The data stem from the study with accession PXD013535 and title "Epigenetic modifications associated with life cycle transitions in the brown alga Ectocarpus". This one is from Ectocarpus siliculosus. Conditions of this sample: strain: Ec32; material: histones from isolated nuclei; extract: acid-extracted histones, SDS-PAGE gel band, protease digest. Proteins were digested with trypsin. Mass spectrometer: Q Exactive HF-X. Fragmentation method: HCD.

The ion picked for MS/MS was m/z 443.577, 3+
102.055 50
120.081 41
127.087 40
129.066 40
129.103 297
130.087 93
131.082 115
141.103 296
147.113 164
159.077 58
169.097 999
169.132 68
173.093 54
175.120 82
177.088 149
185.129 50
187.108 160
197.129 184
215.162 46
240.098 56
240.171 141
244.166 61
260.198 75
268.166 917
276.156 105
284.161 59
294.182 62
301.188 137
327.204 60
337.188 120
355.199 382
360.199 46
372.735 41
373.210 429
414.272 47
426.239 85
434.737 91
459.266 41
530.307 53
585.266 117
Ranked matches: {"SREPDTTKLPGK": "probable"}
Modifications: none | Elemental formula: C56H97N17O20 | Intensity explained: 19% | Species: Ectocarpus siliculosus | Precursor neutral mass: 1327.709 Da | Order not fixed by the main ion series: S1-D5, T6-K8, P10-G11
Fragment assignments:
ion	m/z
y1	147.11
y3	301.19
y4	414.27
y7(2+)	372.74
b5	585.27
y1-H2O	129.10
y1-NH3	130.09
y2-NH3	187.11
y3-NH3	284.16
immonium E	102.06